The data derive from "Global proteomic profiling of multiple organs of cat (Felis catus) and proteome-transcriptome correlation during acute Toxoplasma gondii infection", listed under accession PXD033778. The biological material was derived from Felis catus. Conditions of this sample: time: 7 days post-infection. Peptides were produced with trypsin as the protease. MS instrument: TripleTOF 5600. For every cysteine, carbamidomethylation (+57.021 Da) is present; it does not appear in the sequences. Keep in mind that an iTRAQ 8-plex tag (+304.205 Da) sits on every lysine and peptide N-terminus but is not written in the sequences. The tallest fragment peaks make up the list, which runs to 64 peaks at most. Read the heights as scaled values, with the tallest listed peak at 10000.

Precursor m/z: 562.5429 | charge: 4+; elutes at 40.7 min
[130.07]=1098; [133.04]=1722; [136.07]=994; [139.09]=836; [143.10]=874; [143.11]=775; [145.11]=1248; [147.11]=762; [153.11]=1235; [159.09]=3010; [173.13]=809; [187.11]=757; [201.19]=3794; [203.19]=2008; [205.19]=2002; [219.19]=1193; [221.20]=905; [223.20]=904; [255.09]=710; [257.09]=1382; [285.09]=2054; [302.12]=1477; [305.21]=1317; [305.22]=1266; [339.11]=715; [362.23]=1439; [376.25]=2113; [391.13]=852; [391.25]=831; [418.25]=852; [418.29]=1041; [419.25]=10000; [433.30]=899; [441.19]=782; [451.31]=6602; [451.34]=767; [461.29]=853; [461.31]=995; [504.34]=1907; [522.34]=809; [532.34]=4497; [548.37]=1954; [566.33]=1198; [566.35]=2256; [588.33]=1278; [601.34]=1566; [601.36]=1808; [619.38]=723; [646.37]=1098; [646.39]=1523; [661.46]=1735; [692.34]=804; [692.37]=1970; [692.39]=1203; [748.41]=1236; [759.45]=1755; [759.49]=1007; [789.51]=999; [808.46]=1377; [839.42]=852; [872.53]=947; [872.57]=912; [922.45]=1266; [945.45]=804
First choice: NICFTVWDVGGQDK (good, 90%)
Elemental formula: C86[13C]14H155N25[15N]2O29S
Mass error: -8.5 ppm
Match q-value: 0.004
Order taken from the database: F4-V9, G10-Q12
Labelled peaks: immonium C(cam) (133.04), immonium W (159.09), b(1) (419.25), y(1)-H2O (433.30), y(1) (451.31), a(2) (504.34), b(2) (532.34), y(2) (566.35), b(3) (692.37), y(5) (808.46)